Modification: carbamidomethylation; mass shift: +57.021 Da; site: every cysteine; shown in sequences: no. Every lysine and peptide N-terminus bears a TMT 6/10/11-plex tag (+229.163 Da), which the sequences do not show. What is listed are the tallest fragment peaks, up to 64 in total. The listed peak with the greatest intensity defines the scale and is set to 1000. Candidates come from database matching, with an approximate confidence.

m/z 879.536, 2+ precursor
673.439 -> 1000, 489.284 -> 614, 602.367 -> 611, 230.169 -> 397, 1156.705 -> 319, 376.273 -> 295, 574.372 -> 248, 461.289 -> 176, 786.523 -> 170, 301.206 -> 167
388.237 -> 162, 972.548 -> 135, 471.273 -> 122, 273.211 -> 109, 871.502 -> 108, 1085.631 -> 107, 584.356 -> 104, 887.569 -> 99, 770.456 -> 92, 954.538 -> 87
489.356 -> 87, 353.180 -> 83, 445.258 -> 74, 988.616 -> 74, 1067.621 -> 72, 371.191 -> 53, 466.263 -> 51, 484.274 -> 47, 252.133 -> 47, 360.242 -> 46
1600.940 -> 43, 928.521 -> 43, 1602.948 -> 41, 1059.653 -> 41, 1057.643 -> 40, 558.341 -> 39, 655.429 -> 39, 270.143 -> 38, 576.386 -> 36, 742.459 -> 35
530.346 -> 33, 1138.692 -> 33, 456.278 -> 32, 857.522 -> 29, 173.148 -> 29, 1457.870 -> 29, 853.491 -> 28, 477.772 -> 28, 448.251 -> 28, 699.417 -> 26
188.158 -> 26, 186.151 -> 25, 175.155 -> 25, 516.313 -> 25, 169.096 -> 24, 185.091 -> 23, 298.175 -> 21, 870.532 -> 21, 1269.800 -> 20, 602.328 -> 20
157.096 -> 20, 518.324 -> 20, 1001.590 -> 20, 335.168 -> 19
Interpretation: ASTLPATTLPSIK (65%) / ASTLPATTLPSLK (35%)
Leucine and isoleucine cannot be told apart here.
Fragment annotation (top candidate): y1 (376.273) | y2 (489.356) | y3 (576.386) | y4 (673.439) | y5 (786.523) | y6 (887.569) | y7 (988.616) | y8 (1059.653) | y9 (1156.705) | y12 (1457.870) | b1 (301.206) | b2 (388.237) | b3 (489.284) | b4 (602.367) | b5 (699.417) | b6 (770.456) | b7 (871.502) | b8 (972.548) | b9 (1085.631) | y4-H2O (655.429) | y9-H2O (1138.692) | b3-H2O (471.273) | b4-H2O (584.356) | b7-H2O (853.491) | b8-H2O (954.538) | b9-H2O (1067.621) | a1 (273.211) | a2 (360.242) | a3 (461.289) | a4 (574.372) | a6 (742.459) | a9 (1057.643) | parent-H2O++ (870.532) | PS-CO internal (157.096) | PA internal (169.096) | PS internal (185.091) | PAT-H2O internal (252.133) | PAT internal (270.143) | LPS internal (298.175) | PATT internal (371.191) | PATTL internal (484.274) | whole tag (230.169)

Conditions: Proteolytic enzyme: trypsin. These are HCD spectra.